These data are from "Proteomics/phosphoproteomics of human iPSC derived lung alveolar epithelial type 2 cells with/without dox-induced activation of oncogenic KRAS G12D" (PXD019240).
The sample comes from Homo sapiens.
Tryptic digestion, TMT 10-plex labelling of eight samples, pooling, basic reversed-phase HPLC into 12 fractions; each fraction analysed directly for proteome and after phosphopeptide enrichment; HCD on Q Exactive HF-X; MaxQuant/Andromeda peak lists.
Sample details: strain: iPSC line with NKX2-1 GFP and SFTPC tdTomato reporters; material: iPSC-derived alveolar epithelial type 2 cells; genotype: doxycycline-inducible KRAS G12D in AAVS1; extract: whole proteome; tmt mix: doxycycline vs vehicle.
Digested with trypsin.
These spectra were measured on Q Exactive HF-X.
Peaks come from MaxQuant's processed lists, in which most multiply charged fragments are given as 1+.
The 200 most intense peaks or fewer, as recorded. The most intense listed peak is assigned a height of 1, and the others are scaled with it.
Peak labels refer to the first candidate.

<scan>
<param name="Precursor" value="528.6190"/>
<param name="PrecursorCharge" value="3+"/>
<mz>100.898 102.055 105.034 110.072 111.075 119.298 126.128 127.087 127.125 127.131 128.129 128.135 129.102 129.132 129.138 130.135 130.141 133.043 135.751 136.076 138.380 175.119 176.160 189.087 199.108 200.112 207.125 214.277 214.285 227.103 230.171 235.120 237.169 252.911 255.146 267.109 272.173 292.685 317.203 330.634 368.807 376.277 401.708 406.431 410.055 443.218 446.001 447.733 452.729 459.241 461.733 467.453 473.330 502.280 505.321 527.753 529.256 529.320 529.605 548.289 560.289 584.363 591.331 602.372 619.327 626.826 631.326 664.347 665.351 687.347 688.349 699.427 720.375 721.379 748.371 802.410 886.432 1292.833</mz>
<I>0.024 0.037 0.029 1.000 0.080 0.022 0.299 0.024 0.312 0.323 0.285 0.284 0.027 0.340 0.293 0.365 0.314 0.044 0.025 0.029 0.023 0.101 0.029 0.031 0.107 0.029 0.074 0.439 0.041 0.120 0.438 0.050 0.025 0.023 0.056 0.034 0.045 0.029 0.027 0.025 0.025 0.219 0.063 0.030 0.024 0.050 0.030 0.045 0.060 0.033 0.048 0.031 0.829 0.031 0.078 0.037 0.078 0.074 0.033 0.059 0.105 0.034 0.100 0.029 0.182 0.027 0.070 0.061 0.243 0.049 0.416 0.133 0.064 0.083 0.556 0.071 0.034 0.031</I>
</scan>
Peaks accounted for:
102.055 → imm E
110.072 → imm H
111.075 → imm H 13C
126.128 → reporter ion
127.125 → reporter ion
127.131 → reporter ion
128.129 → reporter ion
128.135 → reporter ion
129.132 → reporter ion
129.138 → reporter ion
130.135 → reporter ion
130.141 → reporter ion
199.108 → internal PE-CO
200.112 → internal PE-CO 13C
207.125 → internal HP-CO
227.103 → internal PE
230.171 → cleaved tag
235.120 → internal HP
237.169 → y2++
267.109 → internal EH
292.685 → y3-H2O++
317.203 → b1
376.277 → y1
443.218 → b7++
473.330 → y2
548.289 → b4
584.363 → y3-H2O
591.331 → a5
602.372 → y3
619.327 → b5
699.427 → y4
720.375 → a6
748.371 → b6
Interpretation: (+229.16)-SSSGAEHPEPK(+229.16)
Estimated confidence: 0.99
Modified residues: a TMT 6/10/11-plex tag on the N-terminus and a TMT 6/10/11-plex tag on K11 | Theoretical neutral mass: 1582.8357 Da | Precursor mass error: -0.3 ppm | Matched intensity: 71% | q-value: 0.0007 | Protein match: Ras-associated and pleckstrin homology domains-containing protein 1 (RAPH1, Q70E73) | Residues: 983-993 | Organism: Homo sapiens | Residues whose order the peaks leave open: S2-G4